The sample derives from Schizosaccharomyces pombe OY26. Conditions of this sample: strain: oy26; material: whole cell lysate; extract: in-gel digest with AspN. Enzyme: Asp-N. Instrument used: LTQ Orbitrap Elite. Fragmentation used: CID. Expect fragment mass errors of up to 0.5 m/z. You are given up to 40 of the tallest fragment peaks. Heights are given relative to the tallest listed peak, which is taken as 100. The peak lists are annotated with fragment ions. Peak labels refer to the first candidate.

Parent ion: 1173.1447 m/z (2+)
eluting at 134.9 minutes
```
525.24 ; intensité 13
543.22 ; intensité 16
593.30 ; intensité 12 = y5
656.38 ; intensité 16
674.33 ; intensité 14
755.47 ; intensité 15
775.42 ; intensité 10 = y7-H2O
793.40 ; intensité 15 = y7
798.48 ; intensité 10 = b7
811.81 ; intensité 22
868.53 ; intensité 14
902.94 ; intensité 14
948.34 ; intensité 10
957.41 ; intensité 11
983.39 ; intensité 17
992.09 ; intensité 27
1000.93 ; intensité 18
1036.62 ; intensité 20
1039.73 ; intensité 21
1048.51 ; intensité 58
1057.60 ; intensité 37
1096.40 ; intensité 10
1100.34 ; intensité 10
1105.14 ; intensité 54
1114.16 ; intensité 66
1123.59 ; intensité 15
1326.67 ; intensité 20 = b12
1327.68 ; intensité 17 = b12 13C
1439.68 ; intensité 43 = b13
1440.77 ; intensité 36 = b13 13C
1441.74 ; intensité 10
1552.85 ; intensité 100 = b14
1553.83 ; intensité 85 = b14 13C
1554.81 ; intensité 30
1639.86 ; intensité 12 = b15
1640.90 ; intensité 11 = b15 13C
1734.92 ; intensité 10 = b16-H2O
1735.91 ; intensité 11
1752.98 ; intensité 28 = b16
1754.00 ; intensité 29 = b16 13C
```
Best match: DQWSPALTISKVLLSIC(+57.02)SLLT
P(correct): 90%
Modifications: carbamidomethylation on C17
Formula: C106H177N25O32S
Theoretical neutral mass: 2344.2712 Da
Mass error: +1.5 ppm
Explained intensity: 44%
Protein's organism: Schizosaccharomyces pombe
Precursor neutral mass: 2344.275 Da